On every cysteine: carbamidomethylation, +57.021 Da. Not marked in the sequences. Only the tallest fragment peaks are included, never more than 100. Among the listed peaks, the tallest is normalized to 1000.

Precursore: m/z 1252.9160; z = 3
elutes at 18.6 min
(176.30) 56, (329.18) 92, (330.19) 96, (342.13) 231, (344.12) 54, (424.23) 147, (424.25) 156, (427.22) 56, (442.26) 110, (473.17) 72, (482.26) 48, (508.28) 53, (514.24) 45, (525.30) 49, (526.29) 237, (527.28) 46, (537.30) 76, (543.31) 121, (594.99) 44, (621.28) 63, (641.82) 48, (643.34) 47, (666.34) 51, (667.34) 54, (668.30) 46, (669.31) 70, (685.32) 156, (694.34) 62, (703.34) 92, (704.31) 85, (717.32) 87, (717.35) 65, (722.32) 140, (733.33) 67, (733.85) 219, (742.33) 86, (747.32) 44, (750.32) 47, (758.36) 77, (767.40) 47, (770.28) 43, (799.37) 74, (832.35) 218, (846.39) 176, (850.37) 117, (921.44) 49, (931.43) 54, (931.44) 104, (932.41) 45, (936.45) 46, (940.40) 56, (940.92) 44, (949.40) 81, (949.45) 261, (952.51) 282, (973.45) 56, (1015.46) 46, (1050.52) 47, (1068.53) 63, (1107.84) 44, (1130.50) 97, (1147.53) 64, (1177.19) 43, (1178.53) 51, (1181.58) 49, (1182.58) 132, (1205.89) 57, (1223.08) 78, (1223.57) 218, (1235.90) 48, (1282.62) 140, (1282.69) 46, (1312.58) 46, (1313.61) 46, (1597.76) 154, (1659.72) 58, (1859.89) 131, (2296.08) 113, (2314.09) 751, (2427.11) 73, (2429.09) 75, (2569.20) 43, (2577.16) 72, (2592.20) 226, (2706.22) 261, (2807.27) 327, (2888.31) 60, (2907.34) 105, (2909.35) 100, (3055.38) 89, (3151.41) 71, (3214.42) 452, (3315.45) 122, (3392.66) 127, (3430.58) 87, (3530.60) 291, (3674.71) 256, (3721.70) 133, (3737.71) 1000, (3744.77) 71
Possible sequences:
* QVTLTCM[+15.9949]VTDFMPEDIYVEWTNN[+0.9840]GKTELNYK (prob. 90%)
* QVTLTCM[+15.9949]VTDFMPEDIYVEWTN[+0.9840]NGKTELNYK (prob. 5%)
Theoretical neutral mass: 3755.7045 Da; Explained intensity: 43%; Bonds covered: 17 of 30; Observed mass: 3755.726 Da; Order taken from the database: Q1-T3, T9-D10, P13-I16, Y17-V18, E19-W20, N22-N23, G24-K25, L28-K31
Interpreted peaks, taking the likeliest candidate: y4 537.30, y5 666.34, y6 767.40, y8 952.51, y10 1181.58, y11 1282.62, y11 2+ 641.82, y13 1597.76, y13 2+ 799.37, y15 1859.89, y19 2314.09, y20 2+ 1223.08, y21 2592.20, y24 2907.34, y26 3214.42, y27 3315.45, b3 329.18, b4 442.26, b5 543.31, b6 703.34, b7 850.37, b8 949.45, b11 1312.58, y9-NH3 1050.52, y15-H2O 2+ 921.44, y19-H2O 2296.08, y20-H2O 2427.11, b4-H2O 424.25, b5-H2O 525.30, b5-NH3 526.29, b6-H2O 685.32, b8-H2O 931.43, b8-NH3 932.41, b10-H2O 1147.53, b29-NH3 3430.58, internal PED 342.13, internal MPED 473.17

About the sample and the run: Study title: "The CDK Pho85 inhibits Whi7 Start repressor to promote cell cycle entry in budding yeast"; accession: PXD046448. The sample originates from Saccharomyces cerevisiae. The peptides result from digestion with trypsin.